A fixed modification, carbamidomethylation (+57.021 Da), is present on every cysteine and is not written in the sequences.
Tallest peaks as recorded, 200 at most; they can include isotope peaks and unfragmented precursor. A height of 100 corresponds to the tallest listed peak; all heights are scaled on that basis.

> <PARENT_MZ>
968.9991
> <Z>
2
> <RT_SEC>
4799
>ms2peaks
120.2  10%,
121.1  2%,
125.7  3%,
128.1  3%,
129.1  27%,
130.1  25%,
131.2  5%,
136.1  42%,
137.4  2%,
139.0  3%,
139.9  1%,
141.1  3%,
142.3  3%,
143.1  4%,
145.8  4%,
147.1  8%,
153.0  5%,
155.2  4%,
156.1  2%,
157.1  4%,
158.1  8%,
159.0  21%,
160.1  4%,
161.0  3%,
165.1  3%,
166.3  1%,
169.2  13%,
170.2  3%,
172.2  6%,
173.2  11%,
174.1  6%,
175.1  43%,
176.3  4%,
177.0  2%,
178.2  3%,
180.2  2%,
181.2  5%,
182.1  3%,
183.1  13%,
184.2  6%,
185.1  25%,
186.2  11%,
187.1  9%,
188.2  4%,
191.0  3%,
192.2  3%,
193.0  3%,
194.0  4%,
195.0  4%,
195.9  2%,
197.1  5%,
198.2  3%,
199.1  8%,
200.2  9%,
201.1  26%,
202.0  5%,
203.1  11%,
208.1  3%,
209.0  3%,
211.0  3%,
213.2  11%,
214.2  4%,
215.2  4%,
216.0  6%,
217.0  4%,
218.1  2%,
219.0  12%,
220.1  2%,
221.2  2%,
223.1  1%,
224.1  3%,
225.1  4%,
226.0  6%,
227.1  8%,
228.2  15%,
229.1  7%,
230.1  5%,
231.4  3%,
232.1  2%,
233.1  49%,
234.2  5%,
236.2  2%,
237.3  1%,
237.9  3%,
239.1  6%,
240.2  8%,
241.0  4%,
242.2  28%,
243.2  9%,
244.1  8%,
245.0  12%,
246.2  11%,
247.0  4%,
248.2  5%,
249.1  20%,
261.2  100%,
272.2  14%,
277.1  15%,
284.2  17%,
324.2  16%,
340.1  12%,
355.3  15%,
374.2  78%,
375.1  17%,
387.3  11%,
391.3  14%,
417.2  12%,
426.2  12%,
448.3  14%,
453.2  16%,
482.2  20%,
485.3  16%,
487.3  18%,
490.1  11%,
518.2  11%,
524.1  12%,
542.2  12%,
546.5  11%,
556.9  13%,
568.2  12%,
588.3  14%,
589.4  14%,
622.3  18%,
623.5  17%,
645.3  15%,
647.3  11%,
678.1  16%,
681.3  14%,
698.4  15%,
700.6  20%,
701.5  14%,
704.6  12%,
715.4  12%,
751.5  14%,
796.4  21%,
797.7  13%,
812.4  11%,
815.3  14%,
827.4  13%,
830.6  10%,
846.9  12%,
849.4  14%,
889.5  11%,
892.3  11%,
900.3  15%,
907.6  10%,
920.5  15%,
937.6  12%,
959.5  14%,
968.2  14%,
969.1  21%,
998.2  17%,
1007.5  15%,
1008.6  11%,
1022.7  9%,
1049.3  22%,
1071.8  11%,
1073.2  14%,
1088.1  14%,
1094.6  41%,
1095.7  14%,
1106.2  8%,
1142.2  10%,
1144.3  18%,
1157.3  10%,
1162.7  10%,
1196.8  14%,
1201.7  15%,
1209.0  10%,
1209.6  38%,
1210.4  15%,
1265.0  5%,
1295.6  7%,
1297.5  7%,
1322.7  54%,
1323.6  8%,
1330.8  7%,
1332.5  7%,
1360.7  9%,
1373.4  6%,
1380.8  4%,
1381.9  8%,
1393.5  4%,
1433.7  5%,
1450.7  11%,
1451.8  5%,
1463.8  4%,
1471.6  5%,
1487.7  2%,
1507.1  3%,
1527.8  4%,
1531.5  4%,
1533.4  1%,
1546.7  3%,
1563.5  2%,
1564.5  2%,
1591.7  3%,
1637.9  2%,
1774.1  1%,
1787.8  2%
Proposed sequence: PYILQLDSSANLSSSVSR
ID confidence: almost certain
Modifications: none; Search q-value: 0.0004
Assignments: 175.1 [y1], 448.3 [y4], 622.3 [y6], 849.4 [y8], 920.5 [y9], 1007.5 [y10], 1094.6 [y11], 1209.6 [y12], 1322.7 [y13], 1450.7 [y14], 261.2 [b2], 374.2 [b3], 487.3 [b4], 157.1 [y1-H2O], 158.1 [y1-NH3], 1433.7 [y14-NH3], 233.1 [a2], 136.1 [Y immonium], 375.1 [b3 isotope], 1008.6 [y10 isotope], 1095.7 [y11 isotope], 1210.4 [y12 isotope], 1323.6 [y13 isotope], 1451.8 [y14 isotope]

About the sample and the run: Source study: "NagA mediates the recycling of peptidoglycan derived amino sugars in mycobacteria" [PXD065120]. This sample is of Mycolicibacterium smegmatis origin. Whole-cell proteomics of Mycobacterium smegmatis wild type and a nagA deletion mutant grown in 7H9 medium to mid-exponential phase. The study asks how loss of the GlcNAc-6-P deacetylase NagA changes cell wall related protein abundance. Digestion was done with trypsin. Analysis was carried out on Orbitrap Fusion. The fragment scans are low resolution (about ±0.5 m/z).